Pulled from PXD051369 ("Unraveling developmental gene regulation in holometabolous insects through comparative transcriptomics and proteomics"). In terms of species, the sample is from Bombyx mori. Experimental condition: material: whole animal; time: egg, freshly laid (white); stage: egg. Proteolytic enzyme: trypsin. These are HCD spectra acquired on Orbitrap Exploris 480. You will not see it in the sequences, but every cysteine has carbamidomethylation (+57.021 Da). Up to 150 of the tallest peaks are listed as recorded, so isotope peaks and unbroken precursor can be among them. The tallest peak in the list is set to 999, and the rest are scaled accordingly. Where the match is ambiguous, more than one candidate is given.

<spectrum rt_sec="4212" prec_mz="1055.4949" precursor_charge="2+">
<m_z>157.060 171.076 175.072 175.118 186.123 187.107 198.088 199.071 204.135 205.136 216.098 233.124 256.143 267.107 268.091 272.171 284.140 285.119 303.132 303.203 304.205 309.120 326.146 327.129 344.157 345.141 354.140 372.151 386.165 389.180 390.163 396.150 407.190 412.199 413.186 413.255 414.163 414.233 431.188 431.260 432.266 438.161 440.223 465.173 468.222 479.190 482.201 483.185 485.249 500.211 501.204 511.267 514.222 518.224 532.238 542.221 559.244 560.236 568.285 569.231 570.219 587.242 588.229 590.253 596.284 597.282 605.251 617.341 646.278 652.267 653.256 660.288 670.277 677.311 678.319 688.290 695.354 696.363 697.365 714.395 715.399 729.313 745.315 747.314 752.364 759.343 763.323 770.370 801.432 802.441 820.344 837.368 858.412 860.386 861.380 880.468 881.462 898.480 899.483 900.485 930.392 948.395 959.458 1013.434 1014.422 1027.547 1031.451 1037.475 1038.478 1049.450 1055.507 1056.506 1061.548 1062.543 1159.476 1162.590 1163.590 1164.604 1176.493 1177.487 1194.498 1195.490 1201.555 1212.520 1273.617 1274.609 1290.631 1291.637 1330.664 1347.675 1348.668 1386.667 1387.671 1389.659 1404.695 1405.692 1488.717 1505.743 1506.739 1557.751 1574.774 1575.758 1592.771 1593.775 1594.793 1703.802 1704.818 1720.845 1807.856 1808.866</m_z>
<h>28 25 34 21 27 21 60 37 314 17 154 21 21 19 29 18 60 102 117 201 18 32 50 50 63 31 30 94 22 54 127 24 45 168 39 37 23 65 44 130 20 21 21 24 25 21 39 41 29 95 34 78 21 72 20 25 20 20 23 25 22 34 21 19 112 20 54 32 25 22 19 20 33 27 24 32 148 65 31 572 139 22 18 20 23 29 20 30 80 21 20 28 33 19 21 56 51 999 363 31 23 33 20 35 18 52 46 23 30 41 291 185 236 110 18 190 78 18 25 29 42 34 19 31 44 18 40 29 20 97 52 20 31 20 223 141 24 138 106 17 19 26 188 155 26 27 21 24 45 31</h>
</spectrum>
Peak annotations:
  157.060 b2-H2O
  175.072 b2
  186.123 y2-H2O
  187.107 y2-NH3
  198.088 SQ-H2O internal
  204.135 y2
  205.136 y2 13C
  216.098 SQ internal
  256.143 PW-CO internal
  284.140 PW internal
  285.119 b3-H2O
  303.132 b3
  303.203 y3
  304.205 y3 13C
  326.146 QSQ-H2O internal
  344.157 QSQ internal
  372.151 b4-H2O
  390.163 b4
  412.199 PWQ internal
  414.233 y4-NH3
  431.188 SQSQ internal
  431.260 y4
  432.266 y4 13C
  468.222 PSPW internal
  500.211 b5-H2O
  511.267 PWQV internal
  518.224 b5
  568.285 PWQVG internal
  587.242 b6-H2O
  588.229 b6-NH3
  596.284 PSPWQ internal
  597.282 PSPWQ internal 13C
  605.251 b6
  617.341 y5
  688.290 b7-H2O
  695.354 PSPWQV internal
  696.363 PSPWQV internal 13C
  697.365 PSPWQV internal 13C2
  714.395 y6
  715.399 y6 13C
  745.315 b8-H2O
  763.323 b8
  801.432 y7
  802.441 y7 13C
  820.344 b9
  880.468 y8-H2O
  898.480 y8
  899.483 y8 13C
  900.485 y8 13C2
  930.392 b10-H2O
  948.395 b10
  959.458 y18-H2O++
  1031.451 b11-H2O
  1049.450 b11
  1061.548 y9
  1062.543 y9 13C
  1162.590 y10
  1163.590 y10 13C
  1164.604 y10 13C2
  1194.498 b12-H2O
  1212.520 b12
  1273.617 y11-NH3
  1274.609 y11-NH3 13C
  1290.631 y11
  1291.637 y11 13C
  1330.664 y12-NH3
  1347.675 y12
  1348.668 y12 13C
  1386.667 y13-H2O
  1387.671 y13-NH3
  1404.695 y13
  1405.692 y13 13C
  1488.717 y14-NH3
  1505.743 y14
  1506.739 y14 13C
  1574.774 y15-H2O
  1575.758 y15-NH3
  1592.771 y15
  1593.775 y15 13C
  1703.802 y16-NH3
  1704.818 y16-NH3 13C
  1720.845 y16
  1807.856 y17
  1808.866 y17 13C
Suggested sequence: SSQSQSTGGQTYPSPWQVGK
Match confidence: confident, 99%
Close rivals: none found
Chemical formula: C90H136N26O33; Precursor error: -0.5 ppm; Matched intensity: 77%; Cleavages seen: 17 of 19; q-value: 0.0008; Order not fixed by the main ion series: G19-K20